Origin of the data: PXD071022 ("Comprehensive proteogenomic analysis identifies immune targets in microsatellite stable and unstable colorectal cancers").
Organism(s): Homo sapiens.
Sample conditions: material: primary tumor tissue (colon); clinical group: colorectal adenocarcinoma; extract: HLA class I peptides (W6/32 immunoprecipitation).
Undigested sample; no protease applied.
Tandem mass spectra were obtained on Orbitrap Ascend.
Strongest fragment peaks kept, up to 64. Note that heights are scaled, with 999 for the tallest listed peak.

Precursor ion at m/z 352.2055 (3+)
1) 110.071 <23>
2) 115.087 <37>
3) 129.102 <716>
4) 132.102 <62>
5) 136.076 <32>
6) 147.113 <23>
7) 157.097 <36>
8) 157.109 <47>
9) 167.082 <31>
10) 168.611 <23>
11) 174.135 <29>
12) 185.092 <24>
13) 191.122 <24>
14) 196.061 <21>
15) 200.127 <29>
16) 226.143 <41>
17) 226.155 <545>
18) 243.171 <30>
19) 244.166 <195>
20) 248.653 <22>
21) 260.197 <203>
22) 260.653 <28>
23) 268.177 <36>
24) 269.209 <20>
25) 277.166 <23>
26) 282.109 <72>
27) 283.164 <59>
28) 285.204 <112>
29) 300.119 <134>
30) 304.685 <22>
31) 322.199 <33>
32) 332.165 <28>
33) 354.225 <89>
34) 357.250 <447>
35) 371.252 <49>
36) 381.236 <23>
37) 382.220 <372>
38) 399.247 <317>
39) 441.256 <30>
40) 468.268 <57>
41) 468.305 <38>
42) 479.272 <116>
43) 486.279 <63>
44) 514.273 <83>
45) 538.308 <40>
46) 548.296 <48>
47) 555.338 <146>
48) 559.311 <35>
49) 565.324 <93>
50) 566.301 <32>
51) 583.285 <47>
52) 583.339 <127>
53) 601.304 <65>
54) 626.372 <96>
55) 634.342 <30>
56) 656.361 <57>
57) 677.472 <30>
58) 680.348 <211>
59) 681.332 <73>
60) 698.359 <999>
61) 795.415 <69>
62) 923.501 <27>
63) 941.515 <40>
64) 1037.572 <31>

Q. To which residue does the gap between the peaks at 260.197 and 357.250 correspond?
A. The residue matching the gap of 97.053 is proline (P), residue mass 97.053.

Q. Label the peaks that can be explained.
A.
132.102 y1
260.197 y2
357.250 y3
559.311 y5
656.361 y6
285.204 b2
399.247 b3
200.127 b3++
248.653 b4++
698.359 b6
795.415 b7
923.501 b8
243.171 y2-NH3
268.177 b2-NH3
381.236 b3-H2O
382.220 b3-NH3
191.122 b3-H2O++
479.272 b4-NH3
565.324 b5-H2O
566.301 b5-NH3
283.164 b5-H2O++
680.348 b6-H2O
681.332 b6-NH3
371.252 a3
157.097 internal PS-CO
167.082 internal PS-H2O
185.092 internal PS
226.155 internal PK
282.109 internal PSD-H2O
300.119 internal PSD

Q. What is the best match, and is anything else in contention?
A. RKNPSDPKL
Confidence: very strong